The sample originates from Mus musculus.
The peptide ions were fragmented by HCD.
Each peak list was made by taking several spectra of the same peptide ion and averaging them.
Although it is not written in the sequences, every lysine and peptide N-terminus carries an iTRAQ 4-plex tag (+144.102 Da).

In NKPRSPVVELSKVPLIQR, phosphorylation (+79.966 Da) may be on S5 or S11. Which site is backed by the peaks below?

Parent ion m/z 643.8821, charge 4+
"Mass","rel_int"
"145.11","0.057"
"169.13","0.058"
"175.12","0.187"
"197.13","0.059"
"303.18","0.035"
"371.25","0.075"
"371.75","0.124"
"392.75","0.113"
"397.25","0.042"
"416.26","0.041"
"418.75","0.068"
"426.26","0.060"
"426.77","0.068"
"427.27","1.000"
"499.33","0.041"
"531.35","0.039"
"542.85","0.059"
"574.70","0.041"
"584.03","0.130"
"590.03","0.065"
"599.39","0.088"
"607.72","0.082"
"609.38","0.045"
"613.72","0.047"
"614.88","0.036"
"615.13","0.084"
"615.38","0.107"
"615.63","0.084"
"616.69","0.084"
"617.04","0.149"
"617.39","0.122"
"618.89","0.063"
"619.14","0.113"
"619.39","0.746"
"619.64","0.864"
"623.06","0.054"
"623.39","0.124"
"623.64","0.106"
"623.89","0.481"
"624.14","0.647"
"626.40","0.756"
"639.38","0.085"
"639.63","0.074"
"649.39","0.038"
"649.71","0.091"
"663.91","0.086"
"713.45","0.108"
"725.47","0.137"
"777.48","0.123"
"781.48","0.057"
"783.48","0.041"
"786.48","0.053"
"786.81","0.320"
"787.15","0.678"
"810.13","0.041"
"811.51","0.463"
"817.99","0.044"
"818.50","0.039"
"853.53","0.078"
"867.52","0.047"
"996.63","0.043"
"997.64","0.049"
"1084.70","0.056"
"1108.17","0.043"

The site turns out to be S5: NKPRS[Phospho]PVVELSKVPLIQR. Supporting ion data: y9²⁺ at 599.39, y11²⁺ at 713.45 and y13²⁺ at 811.51. Fit: S5, not S11.

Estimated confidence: near certain, 99%
Explained peaks: 145.11 is cleaved tag, 169.13 is internal-PV-CO, 175.12 is y1, 197.13 is internal-PV, 303.18 is y2, 392.75 is b4²⁺, 416.26 is y3, 427.27 is b5-H3PO4²⁺, 499.33 is y7²⁺, 531.35 is b2, 542.85 is y8²⁺, 599.39 is y9²⁺, 616.69 is b12³⁺, 619.39 is p-H3PO4⁴⁺, 619.64 is p-H3PO4⁴⁺+i, 626.40 is y5, 639.38 is p-H2O⁴⁺, 639.63 is p-NH3⁴⁺, 649.71 is b13³⁺, 663.91 is y10²⁺, 713.45 is y11²⁺, 725.47 is y6, 811.51 is y13²⁺, 853.53 is b5-H3PO4, 1084.70 is y8